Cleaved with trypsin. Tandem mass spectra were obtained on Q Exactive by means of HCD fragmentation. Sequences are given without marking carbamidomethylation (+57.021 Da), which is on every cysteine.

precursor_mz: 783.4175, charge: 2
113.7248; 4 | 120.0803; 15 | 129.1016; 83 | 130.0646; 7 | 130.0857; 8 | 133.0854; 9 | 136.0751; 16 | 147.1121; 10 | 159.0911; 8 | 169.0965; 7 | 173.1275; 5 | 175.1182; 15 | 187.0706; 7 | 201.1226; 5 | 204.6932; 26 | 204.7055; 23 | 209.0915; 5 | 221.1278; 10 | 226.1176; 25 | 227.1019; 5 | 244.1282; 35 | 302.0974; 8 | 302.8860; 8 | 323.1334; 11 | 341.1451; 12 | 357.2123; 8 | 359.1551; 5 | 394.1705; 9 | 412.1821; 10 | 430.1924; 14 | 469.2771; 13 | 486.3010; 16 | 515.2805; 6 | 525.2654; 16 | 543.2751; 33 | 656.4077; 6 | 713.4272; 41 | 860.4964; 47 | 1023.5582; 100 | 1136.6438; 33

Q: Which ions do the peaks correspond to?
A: 175.1182 (y1 +R); 486.3010 (y4 +PTL); 656.4077 (y6 +GL); 713.4272 (y7 +G); 860.4964 (y8 +F); 1023.5582 (y9 +Y); 1136.6438 (y10 +I); 187.0706 (b2 +AD); 302.0974 (b3 +D); 430.1924 (b4 +K); 543.2751 (b5 +I); 469.2771 (y4-NH3); 412.1821 (b4-H2O); 525.2654 (b5-H2O); 515.2805 (a5); 244.1282 (internal-DK); 357.2123 (internal-DKI); 359.1551 (internal-DDK); 120.0803 (imm F); 136.0751 (imm Y)

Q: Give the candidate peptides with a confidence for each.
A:
1. ADDKIYFGGLPTLR (near certain, 99%)

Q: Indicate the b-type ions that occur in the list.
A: b2, b3, b4 and b5.